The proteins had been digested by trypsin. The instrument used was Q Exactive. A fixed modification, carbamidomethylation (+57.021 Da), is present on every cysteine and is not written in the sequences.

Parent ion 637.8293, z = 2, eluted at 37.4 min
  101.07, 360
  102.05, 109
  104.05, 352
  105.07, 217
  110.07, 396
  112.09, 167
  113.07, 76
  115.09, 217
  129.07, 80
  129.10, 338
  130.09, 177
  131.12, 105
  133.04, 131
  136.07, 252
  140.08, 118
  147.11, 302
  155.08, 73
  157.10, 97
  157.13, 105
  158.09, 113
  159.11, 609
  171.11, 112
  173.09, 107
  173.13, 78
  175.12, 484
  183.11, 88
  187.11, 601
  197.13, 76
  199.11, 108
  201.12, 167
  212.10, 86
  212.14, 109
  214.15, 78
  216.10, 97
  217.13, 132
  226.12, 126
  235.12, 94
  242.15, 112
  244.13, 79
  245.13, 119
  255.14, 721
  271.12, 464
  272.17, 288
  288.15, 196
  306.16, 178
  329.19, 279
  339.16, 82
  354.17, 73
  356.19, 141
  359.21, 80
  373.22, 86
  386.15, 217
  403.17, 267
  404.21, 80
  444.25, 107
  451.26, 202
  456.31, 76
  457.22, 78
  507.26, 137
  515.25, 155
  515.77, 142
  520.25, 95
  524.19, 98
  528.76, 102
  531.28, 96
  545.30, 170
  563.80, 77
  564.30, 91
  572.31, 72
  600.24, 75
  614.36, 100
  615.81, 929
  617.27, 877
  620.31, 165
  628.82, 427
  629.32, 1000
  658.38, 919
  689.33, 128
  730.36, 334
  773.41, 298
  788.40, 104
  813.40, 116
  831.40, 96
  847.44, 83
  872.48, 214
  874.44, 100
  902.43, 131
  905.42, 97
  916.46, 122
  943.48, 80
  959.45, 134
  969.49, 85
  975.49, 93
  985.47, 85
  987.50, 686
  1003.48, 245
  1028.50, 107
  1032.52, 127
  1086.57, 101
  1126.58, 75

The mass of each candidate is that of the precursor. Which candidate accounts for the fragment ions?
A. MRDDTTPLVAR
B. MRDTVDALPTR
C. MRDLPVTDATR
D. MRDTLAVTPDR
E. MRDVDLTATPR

E = MRDVDLTATPR. Count of matched b and y ions: 7 for A, 8 for B, 6 for C, 6 for D and 16 for E.

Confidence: 99%
Assigned peaks: immonium M (104.05) | immonium R-NH3 (112.09) | TA-H2O internal (155.08) | y1-NH3 (158.09) | TP-CO internal (171.11) | TA internal (173.09) | y1 (175.12) | TP internal (199.11) | y2-NH3 (255.14) | b2-NH3 (271.12) | y2 (272.17) | b2 (288.15) | y3-NH3 (356.19) | y3 (373.22) | b3-NH3 (386.15) | b3 (403.17) | y4 (444.25) | y5 (545.30) | y10-NH3^2 (563.80) | y10-NH3^2+i (564.30) | y10^2 (572.31) | b5-NH3 (600.24) | b5 (617.27) | prec-H2O^2 (628.82) | y6 (658.38) | y7 (773.41) | b7 (831.40) | y8 (872.48) | a8 (874.44) | b8 (902.43) | y9-H2O (969.49) | a9 (975.49) | b9-H2O (985.47) | y9 (987.50) | b9 (1003.48) | y10-NH3 (1126.58)
Another precursor seems to contribute: SVVGSITPQQEK (2+, m/z 636.84): y1 (147.11) | b2 (187.11) | y3 (404.21) | y5 (629.32) | y6 (730.36) | y10 (1086.57)